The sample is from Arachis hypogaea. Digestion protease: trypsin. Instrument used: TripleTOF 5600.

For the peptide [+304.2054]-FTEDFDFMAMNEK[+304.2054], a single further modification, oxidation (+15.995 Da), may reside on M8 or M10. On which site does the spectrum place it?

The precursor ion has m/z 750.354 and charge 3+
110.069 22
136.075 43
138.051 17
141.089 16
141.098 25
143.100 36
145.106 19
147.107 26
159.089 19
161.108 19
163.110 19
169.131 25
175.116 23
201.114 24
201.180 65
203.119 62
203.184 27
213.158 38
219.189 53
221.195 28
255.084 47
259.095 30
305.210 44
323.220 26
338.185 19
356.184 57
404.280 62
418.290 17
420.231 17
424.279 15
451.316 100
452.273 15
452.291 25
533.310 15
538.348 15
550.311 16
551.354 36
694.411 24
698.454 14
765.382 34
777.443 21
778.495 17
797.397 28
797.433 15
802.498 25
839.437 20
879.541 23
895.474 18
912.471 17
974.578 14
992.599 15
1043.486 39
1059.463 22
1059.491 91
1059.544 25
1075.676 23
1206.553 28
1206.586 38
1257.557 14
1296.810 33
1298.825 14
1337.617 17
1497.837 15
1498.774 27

The evidence from y5 at 912.471 and b8 at 1337.617 fits M10 and not M8. With the modification at M10, the peptide reads [+304.2054]-FTEDFDFMAM[+15.9949]NEK[+304.2054].

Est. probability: 0.98
Fragment ions:
ion	m/z
y1	451.316
b6	1059.491
cleaved tag	305.210
b4	797.397
b7	1206.553
y3	694.411
y4-CH4SO	777.443
y5	912.471
b8	1337.617
a1	424.279
b1	452.273